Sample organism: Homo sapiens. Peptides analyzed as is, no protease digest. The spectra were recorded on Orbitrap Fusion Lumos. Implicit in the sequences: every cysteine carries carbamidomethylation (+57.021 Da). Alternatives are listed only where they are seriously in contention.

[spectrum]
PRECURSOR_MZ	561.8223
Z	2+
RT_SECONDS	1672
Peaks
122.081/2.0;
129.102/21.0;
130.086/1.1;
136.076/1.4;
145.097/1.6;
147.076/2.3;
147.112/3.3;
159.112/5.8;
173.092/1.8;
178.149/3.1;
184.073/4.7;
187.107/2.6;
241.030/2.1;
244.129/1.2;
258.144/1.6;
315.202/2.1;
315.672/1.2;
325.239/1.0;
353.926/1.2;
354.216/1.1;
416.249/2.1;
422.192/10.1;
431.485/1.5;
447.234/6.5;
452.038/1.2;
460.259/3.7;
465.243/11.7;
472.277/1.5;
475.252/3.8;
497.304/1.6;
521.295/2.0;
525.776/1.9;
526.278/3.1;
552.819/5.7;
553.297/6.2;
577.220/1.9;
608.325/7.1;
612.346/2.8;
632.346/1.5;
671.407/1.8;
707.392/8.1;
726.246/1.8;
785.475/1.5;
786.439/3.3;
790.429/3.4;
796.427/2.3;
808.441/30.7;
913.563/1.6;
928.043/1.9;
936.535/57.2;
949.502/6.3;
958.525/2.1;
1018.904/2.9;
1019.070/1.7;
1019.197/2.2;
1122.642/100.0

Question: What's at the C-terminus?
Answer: K (lysine).

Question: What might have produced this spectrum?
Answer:
1) SVKTVSSSSLK | very high

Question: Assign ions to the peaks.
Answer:
  147.112 y1
  521.295 y5
  608.325 y6
  707.392 y7
  808.441 y8
  936.535 y9
  187.107 b2
  315.202 b3
  416.249 b4
  129.102 y1-H2O
  130.086 y1-NH3
  790.429 y8-H2O
  460.259 y9-NH3++
  497.304 b5-H2O
  958.525 b10-H2O
  159.112 a2
  552.819 parent-H2O++
  1122.642 parent